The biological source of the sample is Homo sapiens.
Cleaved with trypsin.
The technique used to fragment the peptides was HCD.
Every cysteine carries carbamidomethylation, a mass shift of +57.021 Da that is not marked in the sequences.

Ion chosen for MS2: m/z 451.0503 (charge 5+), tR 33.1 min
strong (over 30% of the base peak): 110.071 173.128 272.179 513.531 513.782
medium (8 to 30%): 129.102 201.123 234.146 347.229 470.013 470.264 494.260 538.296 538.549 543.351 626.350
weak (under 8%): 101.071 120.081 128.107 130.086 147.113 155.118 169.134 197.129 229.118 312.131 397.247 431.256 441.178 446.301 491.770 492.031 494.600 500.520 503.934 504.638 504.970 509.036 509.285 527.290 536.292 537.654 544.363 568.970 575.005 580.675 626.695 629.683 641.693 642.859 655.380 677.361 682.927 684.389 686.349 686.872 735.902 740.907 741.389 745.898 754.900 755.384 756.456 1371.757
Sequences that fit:
1. TVSSHEVFLQRLSSHPVLSK (confidence 99%)
Modified residues: none; Theoretical neutral mass: 2250.2121 Da; Precursor error: +1.4 ppm; Backbone bonds with an ion: 9 of 19; Protein match: Sorting nexin-5 (SNX5, Q9Y5X3); Position in protein: 139-158; Species: Homo sapiens
Fragment assignments: imm. Q at 101.071, imm. H at 110.071, imm. F at 120.081, y1-H2O at 129.102, y1-NH3 at 130.086, y1 at 147.113, internal PV-CO at 169.134, a2 at 173.128, internal PV at 197.129, b2 at 201.123, internal EV at 229.118, y2 at 234.146, y5++ at 272.179, internal SSH at 312.131, y3 at 347.229, internal PVLS at 397.247, y4 at 446.301, y13+++ at 504.638, y13+++ iso1 at 504.970, y14+++ at 537.654, y5 at 543.351, y15+++ at 580.675